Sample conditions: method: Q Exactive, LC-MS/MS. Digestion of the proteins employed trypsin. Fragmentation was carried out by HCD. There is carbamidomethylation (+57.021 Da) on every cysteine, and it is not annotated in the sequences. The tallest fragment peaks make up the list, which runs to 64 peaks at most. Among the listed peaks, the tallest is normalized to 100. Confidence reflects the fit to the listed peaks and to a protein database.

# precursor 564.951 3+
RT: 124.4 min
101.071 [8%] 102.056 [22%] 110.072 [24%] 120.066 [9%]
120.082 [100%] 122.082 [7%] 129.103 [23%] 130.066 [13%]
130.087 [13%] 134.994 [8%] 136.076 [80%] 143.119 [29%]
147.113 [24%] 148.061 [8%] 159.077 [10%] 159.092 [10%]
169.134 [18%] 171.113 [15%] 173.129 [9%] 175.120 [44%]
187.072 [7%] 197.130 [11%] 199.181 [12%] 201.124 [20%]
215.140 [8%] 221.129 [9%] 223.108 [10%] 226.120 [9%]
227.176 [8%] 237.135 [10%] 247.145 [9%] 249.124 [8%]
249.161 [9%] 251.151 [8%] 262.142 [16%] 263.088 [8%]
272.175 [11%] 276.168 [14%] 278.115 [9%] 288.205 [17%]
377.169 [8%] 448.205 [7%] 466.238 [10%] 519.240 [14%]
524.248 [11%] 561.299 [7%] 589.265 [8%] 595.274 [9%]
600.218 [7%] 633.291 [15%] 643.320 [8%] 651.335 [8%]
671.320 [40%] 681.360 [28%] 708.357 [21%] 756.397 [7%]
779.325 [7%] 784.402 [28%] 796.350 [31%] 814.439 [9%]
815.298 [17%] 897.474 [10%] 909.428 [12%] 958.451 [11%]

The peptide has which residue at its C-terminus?
Lysine (K).

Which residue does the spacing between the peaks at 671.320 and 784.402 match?
It works out to 113.082, which fits leucine or isoleucine (L/I) (residue mass 113.084).

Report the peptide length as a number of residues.
Residue count: 15.

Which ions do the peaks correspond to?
[(147.113, "y1 +K"), (262.142, "y2 +D"), (377.169, "y3 +D"), (448.205, "y4 +A"), (519.240, "y5 +A"), (633.291, "y6 +N"), (796.350, "y7 +Y"), (909.428, "y8 +I"), (251.151, "b2 +HI"), (524.248, "b5 +N[+0.9840]SA"), (671.320, "b6 +F"), (784.402, "b7 +L"), (897.474, "b8 +I"), (129.103, "y1-H2O"), (130.087, "y1-NH3"), (779.325, "y7-NH3"), (643.320, "a6"), (159.077, "internal SA"), (187.072, "internal AD"), (199.181, "internal LI-CO"), (227.176, "internal LI"), (278.115, "internal YN"), (110.072, "immonium H"), (120.082, "immonium F"), (136.076, "immonium Y")]

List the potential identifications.
1. HIN[+0.9840]SAFLIYNAADDK, almost certain

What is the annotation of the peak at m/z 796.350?
m/z 796.350: y7, the last 7 residues (YNAADDK), charge 1+.